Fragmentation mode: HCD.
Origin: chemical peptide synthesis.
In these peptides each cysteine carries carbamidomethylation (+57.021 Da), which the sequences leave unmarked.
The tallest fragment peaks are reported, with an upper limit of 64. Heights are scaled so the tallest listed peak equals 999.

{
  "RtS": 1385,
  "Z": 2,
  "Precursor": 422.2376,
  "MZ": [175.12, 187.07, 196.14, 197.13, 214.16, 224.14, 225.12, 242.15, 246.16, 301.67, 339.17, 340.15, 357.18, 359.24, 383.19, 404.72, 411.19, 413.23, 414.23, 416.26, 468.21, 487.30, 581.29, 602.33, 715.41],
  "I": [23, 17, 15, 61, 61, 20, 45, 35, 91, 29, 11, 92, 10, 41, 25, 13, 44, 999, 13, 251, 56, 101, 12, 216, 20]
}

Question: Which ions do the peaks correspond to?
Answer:
y1 +R	175.12
y2 +A	246.16
y3 +L	359.24
y4 +G	416.26
y5 +A	487.30
y6 +D	602.33
y6²⁺	301.67
y7 +L	715.41
b2 +QL	242.15
b3 +D	357.18
b2-H2O	224.14
b2-NH3	225.12
b3-H2O	339.17
b3-NH3	340.15
b4-NH3	411.19
b5-NH3	468.21
b6-NH3	581.29
a2	214.16
precursor-H2O²⁺	413.23
int DA	187.07

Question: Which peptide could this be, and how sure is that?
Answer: QLDAGLAR (confidence 99%)

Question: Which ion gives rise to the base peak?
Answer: m/z 413.23 is assigned as precursor-H2O²⁺, that is, the whole peptide after loss of water.

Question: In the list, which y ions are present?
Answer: y1, y2, y3, y4, y5, y6 and y7.

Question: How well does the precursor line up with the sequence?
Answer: The error is -0.4 ppm relative to the theoretical m/z of 422.2378.